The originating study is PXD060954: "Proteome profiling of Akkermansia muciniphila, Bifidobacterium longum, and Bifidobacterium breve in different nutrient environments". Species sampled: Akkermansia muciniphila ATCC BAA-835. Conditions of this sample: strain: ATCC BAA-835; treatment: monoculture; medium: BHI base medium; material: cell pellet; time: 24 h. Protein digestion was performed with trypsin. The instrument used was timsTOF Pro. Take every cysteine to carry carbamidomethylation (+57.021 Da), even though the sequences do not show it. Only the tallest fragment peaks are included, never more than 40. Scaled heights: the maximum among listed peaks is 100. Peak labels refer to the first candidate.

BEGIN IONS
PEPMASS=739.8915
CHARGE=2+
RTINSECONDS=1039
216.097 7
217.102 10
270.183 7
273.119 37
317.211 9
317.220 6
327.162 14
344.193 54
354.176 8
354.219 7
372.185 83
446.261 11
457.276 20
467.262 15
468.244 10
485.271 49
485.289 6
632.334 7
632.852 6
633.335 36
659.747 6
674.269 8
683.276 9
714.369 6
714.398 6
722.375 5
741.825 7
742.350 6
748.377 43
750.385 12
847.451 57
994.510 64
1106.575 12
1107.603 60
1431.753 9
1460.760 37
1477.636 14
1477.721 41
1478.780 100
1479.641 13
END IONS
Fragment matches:
m/z 317.220: y(3)
m/z 446.261: y(4)
m/z 748.377: y(7)
m/z 847.451: y(8)
m/z 994.510: y(9)
m/z 1107.603: y(10)
m/z 216.097: b(2)
m/z 273.119: b(3)
m/z 372.185: b(4)
m/z 485.271: b(5)
m/z 632.334: b(6)
m/z 354.176: b(4)-H2O
m/z 467.262: b(5)-H2O
m/z 468.244: b(5)-NH3
m/z 714.369: b(7)-NH3
m/z 344.193: a(4)
m/z 457.276: a(5)
m/z 1478.780: precursor
m/z 270.183: int GVI
Top hit: SQGVIFVNSTEGLK
Confidence in the match: firm, 99%
Chemical formula: C65H107N17O22; Error: -6.2 ppm; Protein match: FeS assembly protein SufB (Amuc_0488, B2UNV6); Organism: Akkermansia muciniphila; Observed mass: 1477.768 Da